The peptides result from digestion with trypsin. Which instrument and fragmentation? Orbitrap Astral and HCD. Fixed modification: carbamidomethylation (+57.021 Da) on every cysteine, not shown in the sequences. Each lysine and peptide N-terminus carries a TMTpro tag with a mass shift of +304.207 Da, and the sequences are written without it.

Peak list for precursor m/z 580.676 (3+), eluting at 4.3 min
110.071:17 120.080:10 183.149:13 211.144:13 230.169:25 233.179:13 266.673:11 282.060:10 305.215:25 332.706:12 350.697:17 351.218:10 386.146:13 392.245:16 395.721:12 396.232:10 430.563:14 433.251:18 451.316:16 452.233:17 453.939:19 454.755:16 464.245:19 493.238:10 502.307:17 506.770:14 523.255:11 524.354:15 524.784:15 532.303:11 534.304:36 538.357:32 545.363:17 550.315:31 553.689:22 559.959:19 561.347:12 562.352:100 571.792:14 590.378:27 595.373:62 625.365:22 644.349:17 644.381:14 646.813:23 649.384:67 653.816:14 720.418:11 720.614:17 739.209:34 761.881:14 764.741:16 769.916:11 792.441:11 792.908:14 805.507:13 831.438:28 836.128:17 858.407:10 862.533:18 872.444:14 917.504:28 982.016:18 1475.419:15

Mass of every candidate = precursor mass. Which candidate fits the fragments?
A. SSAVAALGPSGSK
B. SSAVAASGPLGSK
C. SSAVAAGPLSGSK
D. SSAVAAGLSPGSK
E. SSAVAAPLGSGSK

Final answer: B, SSAVAASGPLGSK.

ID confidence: near certain, 99%
Fragment annotation: 451.316: y1+, 538.357: y2+, 595.373: y3+, 805.507: y5+, 862.533: y6+, 392.245: b1+, 550.315: b3+, 649.384: b4+, 720.418: b5+, 532.303: b3-H2O+, 917.504: b8-H2O+, 305.215: tag ion